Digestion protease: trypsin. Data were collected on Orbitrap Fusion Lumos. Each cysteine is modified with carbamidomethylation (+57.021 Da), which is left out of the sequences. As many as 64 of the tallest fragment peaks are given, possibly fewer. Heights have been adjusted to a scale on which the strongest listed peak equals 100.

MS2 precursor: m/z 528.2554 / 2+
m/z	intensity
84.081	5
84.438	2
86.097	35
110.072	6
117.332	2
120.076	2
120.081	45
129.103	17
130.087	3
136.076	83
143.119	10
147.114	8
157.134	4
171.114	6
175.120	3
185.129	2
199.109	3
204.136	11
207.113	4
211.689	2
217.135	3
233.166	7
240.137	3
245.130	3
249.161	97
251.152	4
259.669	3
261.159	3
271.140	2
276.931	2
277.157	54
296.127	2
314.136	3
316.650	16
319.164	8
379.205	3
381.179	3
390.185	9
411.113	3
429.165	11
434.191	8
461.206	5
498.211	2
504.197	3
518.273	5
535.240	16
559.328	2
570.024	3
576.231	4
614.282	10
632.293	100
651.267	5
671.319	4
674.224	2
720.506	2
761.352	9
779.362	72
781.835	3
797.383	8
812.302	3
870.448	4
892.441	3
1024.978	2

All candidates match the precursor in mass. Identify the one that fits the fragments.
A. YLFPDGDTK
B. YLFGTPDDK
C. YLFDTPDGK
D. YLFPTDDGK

Best fit: D

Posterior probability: 0.99
Fragment annotation: 147.114 -> y1, 204.136 -> y2, 319.164 -> y3, 434.191 -> y4, 535.240 -> y5, 632.293 -> y6, 316.650 -> y6(2+), 779.362 -> y7, 390.185 -> y7(2+), 892.441 -> y8, 277.157 -> b2, 129.103 -> y1-H2O, 130.087 -> y1-NH3, 614.282 -> y6-H2O, 761.352 -> y7-H2O, 381.179 -> y7-H2O(2+), 249.161 -> a2, 171.114 -> int(PT-CO), 199.109 -> int(PT), 217.135 -> int(FP-CO), 233.166 -> int(LF-CO), 245.130 -> int(FP), 261.159 -> int(LF), 296.127 -> int(PTD-H2O), 314.136 -> int(PTD), 429.165 -> int(PTDD), 461.206 -> int(FPTD), 84.081 -> imm. K-NH3, 86.097 -> imm. L/I, 120.081 -> imm. F, 136.076 -> imm. Y